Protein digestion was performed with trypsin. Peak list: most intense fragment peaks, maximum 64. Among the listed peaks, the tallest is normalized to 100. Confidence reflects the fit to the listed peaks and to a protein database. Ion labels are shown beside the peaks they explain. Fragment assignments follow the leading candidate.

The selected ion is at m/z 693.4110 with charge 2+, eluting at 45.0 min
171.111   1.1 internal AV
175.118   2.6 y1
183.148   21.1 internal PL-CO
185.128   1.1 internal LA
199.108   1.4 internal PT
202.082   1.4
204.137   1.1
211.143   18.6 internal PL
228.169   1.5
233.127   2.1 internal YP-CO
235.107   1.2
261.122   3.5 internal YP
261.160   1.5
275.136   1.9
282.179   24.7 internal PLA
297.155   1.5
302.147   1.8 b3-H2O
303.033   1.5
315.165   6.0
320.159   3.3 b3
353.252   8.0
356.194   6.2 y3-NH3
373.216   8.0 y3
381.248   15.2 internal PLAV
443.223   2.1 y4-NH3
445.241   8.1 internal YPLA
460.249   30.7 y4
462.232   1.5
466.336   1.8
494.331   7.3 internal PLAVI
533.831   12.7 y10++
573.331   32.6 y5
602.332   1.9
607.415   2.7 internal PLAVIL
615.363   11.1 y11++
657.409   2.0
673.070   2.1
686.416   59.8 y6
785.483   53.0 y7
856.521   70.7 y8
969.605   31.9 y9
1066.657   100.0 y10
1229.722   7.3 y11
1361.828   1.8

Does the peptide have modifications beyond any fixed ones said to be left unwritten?
No modification to report.

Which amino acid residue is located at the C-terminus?
Arginine, i.e. R.

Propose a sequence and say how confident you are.
GVYPLAVILSPTR, probability 99%

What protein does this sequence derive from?
DEAD-box ATP-dependent RNA helicase 52 (RH52, Q9M2F9), residues 222 to 234.

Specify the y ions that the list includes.
y1, y3, y4, y5, y6, y7, y8, y9, y10 and y11.